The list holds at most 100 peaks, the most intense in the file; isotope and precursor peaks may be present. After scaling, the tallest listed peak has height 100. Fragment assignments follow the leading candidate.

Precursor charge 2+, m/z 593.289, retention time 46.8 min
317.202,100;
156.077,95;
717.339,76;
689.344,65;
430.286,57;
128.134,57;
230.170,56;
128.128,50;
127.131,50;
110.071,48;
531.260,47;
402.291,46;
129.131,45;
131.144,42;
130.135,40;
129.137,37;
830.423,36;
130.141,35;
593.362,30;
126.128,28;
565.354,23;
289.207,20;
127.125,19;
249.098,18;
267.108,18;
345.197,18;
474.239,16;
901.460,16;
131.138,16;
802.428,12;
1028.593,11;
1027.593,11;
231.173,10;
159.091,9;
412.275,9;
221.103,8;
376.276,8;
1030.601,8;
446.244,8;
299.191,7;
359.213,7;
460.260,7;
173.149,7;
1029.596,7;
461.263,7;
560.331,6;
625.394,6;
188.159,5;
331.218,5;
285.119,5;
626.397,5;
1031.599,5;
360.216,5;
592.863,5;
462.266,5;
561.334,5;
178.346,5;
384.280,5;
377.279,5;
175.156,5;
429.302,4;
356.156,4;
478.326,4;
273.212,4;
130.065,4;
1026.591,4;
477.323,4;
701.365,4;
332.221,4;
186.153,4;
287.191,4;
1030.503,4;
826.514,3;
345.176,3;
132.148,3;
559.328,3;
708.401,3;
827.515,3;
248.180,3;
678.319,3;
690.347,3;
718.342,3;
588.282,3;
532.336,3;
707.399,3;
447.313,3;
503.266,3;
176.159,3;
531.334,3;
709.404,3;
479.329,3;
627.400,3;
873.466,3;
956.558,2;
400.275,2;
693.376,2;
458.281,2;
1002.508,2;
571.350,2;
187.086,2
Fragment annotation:
m/z 156.077: y1+
m/z 285.119: y2+
m/z 356.156: y3+
m/z 345.197: b1+
m/z 474.239: b2+
m/z 531.260: b3+
m/z 717.339: b4+
m/z 830.423: b5+
m/z 901.460: b6+
m/z 1030.503: b7+
m/z 267.108: y2-H2O+
m/z 317.202: a1+
m/z 446.244: a2+
m/z 503.266: a3+
m/z 689.344: a4+
m/z 802.428: a5+
m/z 873.466: a6+
m/z 1002.508: a7+
m/z 110.071: imm. H
m/z 159.091: imm. W
m/z 230.170: whole tag
m/z 126.128: reporter
m/z 127.125: reporter
m/z 127.131: reporter
m/z 128.128: reporter
m/z 128.134: reporter
m/z 129.131: reporter
m/z 129.137: reporter
m/z 130.135: reporter
m/z 130.141: reporter
m/z 131.138: reporter
m/z 131.144: reporter
m/z 132.148: reporter 13C
m/z 231.173: whole tag 13C
m/z 690.347: a4+ 13C
m/z 718.342: b4+ 13C
Proposed peptides:
#1 (+229.16)-DEGWLAEH (99%)
PTMs: a TMT 6/10/11-plex tag on the N-terminus
Chemical formula: C50[13C]4H77N12[15N]O17
Theoretical neutral mass: 1184.5665 Da
Explained intensity: 70%
Observed mass: 1184.563 Da
Residues whose order the peaks leave open: none

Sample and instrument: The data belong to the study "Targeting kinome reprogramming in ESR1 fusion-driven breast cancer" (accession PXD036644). Organisms in this study: Homo sapiens and Mus musculus. The peptides come from proteins digested with trypsin. Acquisition details: instrument LTQ Orbitrap, fragmentation HCD.